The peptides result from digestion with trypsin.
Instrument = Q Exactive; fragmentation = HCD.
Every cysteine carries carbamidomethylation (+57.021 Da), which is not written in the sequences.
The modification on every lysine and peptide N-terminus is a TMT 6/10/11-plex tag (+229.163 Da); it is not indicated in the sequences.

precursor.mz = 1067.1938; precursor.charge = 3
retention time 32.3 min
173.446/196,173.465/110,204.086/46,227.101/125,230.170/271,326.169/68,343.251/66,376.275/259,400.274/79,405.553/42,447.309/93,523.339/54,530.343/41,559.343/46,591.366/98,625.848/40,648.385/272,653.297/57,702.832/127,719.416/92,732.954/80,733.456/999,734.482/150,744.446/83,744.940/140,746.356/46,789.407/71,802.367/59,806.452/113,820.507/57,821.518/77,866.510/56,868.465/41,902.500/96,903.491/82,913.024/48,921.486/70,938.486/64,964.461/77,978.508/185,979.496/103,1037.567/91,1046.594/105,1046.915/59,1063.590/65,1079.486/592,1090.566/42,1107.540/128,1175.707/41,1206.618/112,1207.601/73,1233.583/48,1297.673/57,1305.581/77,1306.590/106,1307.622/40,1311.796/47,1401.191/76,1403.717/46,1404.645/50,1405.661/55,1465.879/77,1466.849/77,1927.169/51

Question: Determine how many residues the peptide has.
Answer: It has 27 residues.

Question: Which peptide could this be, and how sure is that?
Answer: LADCSSTDPEVSEIFIVEGDSAGGSAK [near certain]

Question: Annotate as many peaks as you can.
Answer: 230.17 (tag ion), 326.17 (int PEV), 343.25 (b1), 376.28 (y1), 447.31 (y2), 591.37 (y4), 648.39 (y5), 719.42 (y6), 806.45 (y7), 903.49 (y8-H2O), 921.49 (y8), 964.46 (b7), 978.51 (y9), 1079.49 (b8), 1107.54 (y10), 1206.62 (y11), 1305.58 (b10), 1306.59 (b10 13C), 1404.65 (b11)

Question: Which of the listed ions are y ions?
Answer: y1, y2, y4, y5, y6, y7, y8, y9, y10 and y11.

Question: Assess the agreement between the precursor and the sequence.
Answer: The m/z should be 1067.1954 in theory, so the error is -1.5 ppm.